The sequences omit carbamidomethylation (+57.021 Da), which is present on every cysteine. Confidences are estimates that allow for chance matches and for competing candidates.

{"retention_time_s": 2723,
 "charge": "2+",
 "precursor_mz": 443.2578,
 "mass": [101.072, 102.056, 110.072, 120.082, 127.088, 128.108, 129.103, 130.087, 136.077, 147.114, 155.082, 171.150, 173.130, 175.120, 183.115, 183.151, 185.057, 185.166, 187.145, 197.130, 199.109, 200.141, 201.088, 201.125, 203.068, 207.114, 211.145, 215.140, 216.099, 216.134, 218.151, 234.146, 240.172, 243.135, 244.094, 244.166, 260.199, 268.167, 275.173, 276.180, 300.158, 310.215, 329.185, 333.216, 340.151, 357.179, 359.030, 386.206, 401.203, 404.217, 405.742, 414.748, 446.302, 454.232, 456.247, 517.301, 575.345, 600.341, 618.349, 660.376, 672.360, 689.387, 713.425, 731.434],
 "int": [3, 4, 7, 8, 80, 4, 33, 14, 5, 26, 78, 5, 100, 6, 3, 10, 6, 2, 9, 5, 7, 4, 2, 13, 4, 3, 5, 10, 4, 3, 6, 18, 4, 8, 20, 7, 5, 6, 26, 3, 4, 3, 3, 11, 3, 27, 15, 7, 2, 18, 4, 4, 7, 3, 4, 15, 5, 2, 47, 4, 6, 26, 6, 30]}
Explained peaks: 147.114 [y1 +K]; 218.151 [y2 +A]; 275.173 [y3 +G]; 404.217 [y4 +E]; 517.301 [y5 +L]; 618.349 [y6 +T]; 731.434 [y7 +L]; 414.748 [y8++ +P]; 155.082 [b2 +GP]; 268.167 [b3 +L]; 129.103 [y1-H2O]; 130.087 [y1-NH3]; 200.141 [y2-H2O]; 201.125 [y2-NH3]; 386.206 [y4-H2O]; 600.341 [y6-H2O]; 713.425 [y7-H2O]; 405.742 [y8-H2O++]; 127.088 [a2]; 240.172 [a3]; 183.151 [PL-CO internal]; 187.145 [LT-CO internal]; 197.130 [LT-H2O internal]; 211.145 [PL internal]; 215.140 [LT internal]; 243.135 [LE internal]; 300.158 [LEG internal]; 401.203 [TLEG internal]; 102.056 [E immonium]
Assignment: GPLTLEGAK
Certainty: very strong, 99%
Close rivals: none close
Modified residues: none
Elemental formula: C39H68N10O13
Precursor error: +4.9 ppm
Matched intensity: 58%
Bond coverage: 8 of 8
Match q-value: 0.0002
Species: Candida albicans

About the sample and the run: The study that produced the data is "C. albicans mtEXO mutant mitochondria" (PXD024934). Sample species: Candida albicans. Conditions of this sample: material: isolated mitochondria; extract: FASP trypsin digest. Digested with trypsin. The instrument was LTQ Orbitrap Elite, and the fragmentation method was HCD.